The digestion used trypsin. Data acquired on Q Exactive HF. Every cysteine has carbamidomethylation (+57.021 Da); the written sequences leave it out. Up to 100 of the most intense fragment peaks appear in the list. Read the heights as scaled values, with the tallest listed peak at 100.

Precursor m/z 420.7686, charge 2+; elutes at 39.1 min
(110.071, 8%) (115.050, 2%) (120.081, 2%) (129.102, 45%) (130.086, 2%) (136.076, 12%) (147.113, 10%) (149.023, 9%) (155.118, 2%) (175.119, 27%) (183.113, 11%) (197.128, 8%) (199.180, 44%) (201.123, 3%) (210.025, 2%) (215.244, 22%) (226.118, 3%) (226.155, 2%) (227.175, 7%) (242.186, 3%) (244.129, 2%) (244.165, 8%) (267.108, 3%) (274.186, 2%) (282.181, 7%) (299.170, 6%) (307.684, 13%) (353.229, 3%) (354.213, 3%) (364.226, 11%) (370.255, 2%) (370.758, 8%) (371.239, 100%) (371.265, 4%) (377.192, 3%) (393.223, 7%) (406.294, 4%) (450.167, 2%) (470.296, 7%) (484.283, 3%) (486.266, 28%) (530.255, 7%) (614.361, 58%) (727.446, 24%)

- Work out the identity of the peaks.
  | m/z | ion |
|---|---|
| 175.119 | y1 |
| 274.186 | y2 |
| 371.239 | y3 |
| 486.266 | y4 |
| 614.361 | y5 |
| 307.684 | y5++ |
| 727.446 | y6 |
| 364.226 | y6++ |
| 227.175 | b2 |
| 470.296 | b4 |
| 353.229 | y3-H2O |
| 354.213 | y3-NH3 |
| 299.170 | y5-NH3++ |
| 199.180 | a2 |
| 197.128 | int. PV |
| 242.186 | int. LK |
| 244.129 | int. KD |

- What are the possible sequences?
  1. ILKDPVR	99%

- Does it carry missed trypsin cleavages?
  Uncut after K3; total 1.

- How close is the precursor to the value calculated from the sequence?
  Calc. m/z 420.7687, error -0.3 ppm.

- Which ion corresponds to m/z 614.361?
  For m/z 614.361, the assignment is y5: the last 5 residues (KDPVR), charge 1+.

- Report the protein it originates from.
  Ancillary SecYEG translocon subunit/Cell division coordinator CpoB TPR domain-containing protein (NAMH_0618, B9L8S6, Nautilia profundicola), residues 136 to 142.